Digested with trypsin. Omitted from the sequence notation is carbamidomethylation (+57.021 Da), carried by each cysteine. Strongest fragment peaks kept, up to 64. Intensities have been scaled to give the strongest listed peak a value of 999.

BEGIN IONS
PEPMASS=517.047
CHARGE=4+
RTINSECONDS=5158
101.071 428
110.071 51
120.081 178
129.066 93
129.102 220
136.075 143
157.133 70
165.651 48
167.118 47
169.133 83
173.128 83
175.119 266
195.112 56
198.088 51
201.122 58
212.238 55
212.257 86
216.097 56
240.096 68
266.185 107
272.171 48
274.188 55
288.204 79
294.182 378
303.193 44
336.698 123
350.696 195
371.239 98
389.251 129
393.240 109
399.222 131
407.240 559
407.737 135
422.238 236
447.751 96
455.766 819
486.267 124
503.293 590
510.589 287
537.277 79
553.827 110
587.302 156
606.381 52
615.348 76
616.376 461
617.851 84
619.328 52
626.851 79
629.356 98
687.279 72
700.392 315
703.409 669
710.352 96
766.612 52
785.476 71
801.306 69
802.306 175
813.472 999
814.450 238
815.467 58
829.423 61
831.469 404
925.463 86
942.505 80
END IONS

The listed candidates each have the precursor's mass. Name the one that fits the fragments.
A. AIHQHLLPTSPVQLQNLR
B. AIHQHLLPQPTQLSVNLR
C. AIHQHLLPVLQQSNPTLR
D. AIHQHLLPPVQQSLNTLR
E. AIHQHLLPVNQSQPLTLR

(D)
Compare the matched b and y ions: 10 for A, 9 for B, 10 for C, 16 for D and 11 for E.

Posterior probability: 99%
What each peak is:
| m/z | ion |
|---|---|
| 101.071 | Imm-Q |
| 110.071 | Imm-H |
| 157.133 | a2 |
| 167.118 | b2-H2O |
| 173.128 | internal SL-CO |
| 175.119 | y1 |
| 195.112 | internal PP |
| 198.088 | internal QS-H2O |
| 201.122 | internal SL |
| 216.097 | internal QS |
| 288.204 | y2 |
| 294.182 | internal PPV |
| 350.696 | b6²⁺ |
| 371.239 | y3-H2O |
| 389.251 | y3 |
| 407.240 | b7²⁺ |
| 422.238 | internal PPVQ |
| 455.766 | b8²⁺ |
| 486.267 | y4-NH3 |
| 503.293 | y4 |
| 553.827 | b10²⁺ |
| 587.302 | b5 |
| 616.376 | y5 |
| 617.851 | b11²⁺ |
| 626.851 | y11²⁺ |
| 700.392 | b6 |
| 703.409 | y6 |
| 785.476 | a7 |
| 813.472 | b7 |
| 814.450 | y7-NH3 |
| 831.469 | y7 |
| 942.505 | y8-NH3 |